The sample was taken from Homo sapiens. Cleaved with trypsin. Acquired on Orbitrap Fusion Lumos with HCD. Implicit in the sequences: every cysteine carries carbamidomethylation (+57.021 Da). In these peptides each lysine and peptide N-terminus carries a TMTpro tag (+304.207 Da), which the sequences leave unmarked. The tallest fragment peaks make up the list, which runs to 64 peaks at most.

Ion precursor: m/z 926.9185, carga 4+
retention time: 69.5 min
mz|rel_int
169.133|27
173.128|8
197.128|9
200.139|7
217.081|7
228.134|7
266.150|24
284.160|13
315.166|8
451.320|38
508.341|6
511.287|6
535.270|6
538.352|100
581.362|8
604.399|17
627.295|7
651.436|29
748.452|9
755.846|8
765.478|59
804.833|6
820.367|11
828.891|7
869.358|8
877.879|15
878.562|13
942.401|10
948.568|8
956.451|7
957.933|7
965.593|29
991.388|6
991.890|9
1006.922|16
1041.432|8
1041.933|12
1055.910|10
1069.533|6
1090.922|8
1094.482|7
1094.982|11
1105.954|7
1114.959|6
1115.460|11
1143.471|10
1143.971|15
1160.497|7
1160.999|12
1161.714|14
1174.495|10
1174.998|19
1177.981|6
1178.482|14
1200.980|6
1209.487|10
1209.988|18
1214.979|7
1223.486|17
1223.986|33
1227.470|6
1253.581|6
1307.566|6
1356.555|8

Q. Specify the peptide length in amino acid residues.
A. 26 residues in total.

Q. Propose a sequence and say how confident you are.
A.
1) NVRS(ph)DIS(ph)DQEEDEESEGCPVSINLSK	0.99

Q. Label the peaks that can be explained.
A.
y(2)	538.35
y(4)	765.48
y(1)	451.32
b(18)-H3PO4²⁺ isotope	1223.99
y(6)	965.59
y(3)	651.44
int PV-CO	169.13
int PVS-H2O	266.15
b(18)-H3PO4²⁺	1223.49
b(14)-H3PO4²⁺	1006.92
b(17)-H3PO4²⁺ isotope	1143.97
b(12)-H3PO4²⁺	877.88
y(8)	1161.71
y(5)	878.56
int PVS	284.16
b(16)-H3PO4²⁺ isotope	1115.46
b(11)-H3PO4²⁺	820.37
b(14)²⁺	1055.91
b(13)-H3PO4²⁺	942.40
b(17)-H3PO4²⁺	1143.47
y(4)-NH3	748.45
b(13)²⁺ isotope	991.89
int PV	197.13
y(8)²⁺	581.36
b(10)-H3PO4²⁺	755.85
b(15)-NH3²⁺	1090.92
int SIN	315.17
y(6)-NH3	948.57
b(11)²⁺	869.36
int IN	228.13
b(8)-H3PO4²⁺	627.30
b(5)	956.45
int IN-CO	200.14
int ES	217.08
b(8)-H3PO4	1253.58
b(13)²⁺	991.39
b(6)	1069.53
b(6)²⁺	535.27
b(16)-H3PO4²⁺	1114.96
int PVSIN	511.29
b(10)²⁺	804.83

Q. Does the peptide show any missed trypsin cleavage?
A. 1 missed: after R3.

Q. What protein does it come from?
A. Pericentriolar material 1 protein (PCM1, Q15154), residues 1762 to 1787.

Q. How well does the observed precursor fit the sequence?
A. Calc. m/z 926.9187, error -0.3 ppm.